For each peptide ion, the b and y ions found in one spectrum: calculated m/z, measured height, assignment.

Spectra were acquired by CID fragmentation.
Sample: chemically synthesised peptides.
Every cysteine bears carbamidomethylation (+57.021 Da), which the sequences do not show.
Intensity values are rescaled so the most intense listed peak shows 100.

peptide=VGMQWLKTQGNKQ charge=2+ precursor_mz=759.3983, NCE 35
275.171 7 y2+
288.138 5 b3+
389.214 6 y3+
402.222 2 y7++
416.196 19 b4+
446.236 25 y4+
458.764 3 y8++
472.755 2 b8++
551.804 5 y9++
565.295 2 b10++
574.294 16 y5+
602.276 31 b5+
615.833 36 y10++
622.316 18 b11++
675.342 74 y6+
681.353 33 y11++
686.364 95 b12++
709.864 46 y12++
715.360 80 b6+
803.437 100 y7+
843.455 25 b7+
916.521 79 y8+
944.502 23 b8+
1072.561 47 b9+
1102.600 70 y9+
1129.582 18 b10+
1230.659 5 y10+
1243.625 34 b11+
1371.720 24 b12+

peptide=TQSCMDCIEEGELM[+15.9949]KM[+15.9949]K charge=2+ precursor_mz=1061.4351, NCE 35
569.279 3 y4+
608.217 2 b5+
682.363 5 y5+
723.244 9 b6+
757.830 1 y12++
811.405 2 y6+
868.427 14 y7+
883.274 6 b7+
903.366 4 y14++
914.865 29 b15++
946.882 25 y15++
988.382 6 b16++
996.358 5 b8+
997.469 100 y8+
1125.401 5 b9+
1126.512 9 y9+
1239.596 4 y10+
1254.443 7 b10+
1311.465 1 b11+
1399.627 16 y11+
1440.508 3 b12+
1514.654 5 y12+
1553.592 2 b13+
1645.694 2 y13+
1700.627 2 b14+
1828.722 3 b15+
1892.757 2 y15+

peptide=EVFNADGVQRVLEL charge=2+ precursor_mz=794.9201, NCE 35
261.145 4 y2+
374.229 5 y3+
473.297 3 y4+
490.230 1 b4+
550.309 14 y10++
558.775 9 b10++
561.267 4 b5+
607.330 1 y11++
608.309 15 b11++
629.398 14 y5+
664.852 21 b12++
676.294 5 b6+
680.865 8 y12++
729.373 100 b13++
757.457 14 y6+
832.384 6 b8+
856.525 2 y7+
913.547 10 y8+
960.442 6 b9+
1028.573 11 y9+
1099.611 7 y10+
1116.543 11 b10+
1213.654 4 y11+
1215.612 24 b11+
1328.696 40 b12+
1360.722 2 y12+

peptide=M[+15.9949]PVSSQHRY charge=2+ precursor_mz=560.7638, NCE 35
245.095 25 b2+
338.182 28 y2+
344.164 16 b3+
345.670 6 y5++
431.196 8 b4+
438.720 40 y7++
470.227 59 b8++
475.241 28 y3+
487.246 25 y8++
518.228 5 b5+
603.300 24 y4+
646.286 7 b6+
690.332 47 y5+
777.364 100 y6+
783.345 11 b7+
876.432 19 y7+
973.485 23 y8+

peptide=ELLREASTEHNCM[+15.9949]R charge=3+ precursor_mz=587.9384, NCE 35
367.147 21 y5++
482.185 11 y3+
512.319 7 b4+
515.264 4 b9++
525.708 4 y8++
561.227 100 y9++
596.228 18 y4+
625.748 4 y10++
641.362 18 b5+
712.399 7 b6+
733.287 14 y5+
760.341 7 y12++
794.348 4 b13++
799.431 7 b7+
900.479 11 b8+
1029.521 29 b9+

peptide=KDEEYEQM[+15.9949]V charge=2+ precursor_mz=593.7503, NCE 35
244.129 1 b2+
265.122 13 y2+
373.172 3 b3+
393.180 12 y3+
461.693 5 b7++
502.214 14 b4+
522.223 11 y4+
535.211 100 b8++
665.278 35 b5+
685.286 14 y5+
794.320 28 b6+
814.329 3 y6+
922.379 32 b7+
943.371 1 y7+
1069.414 9 b8+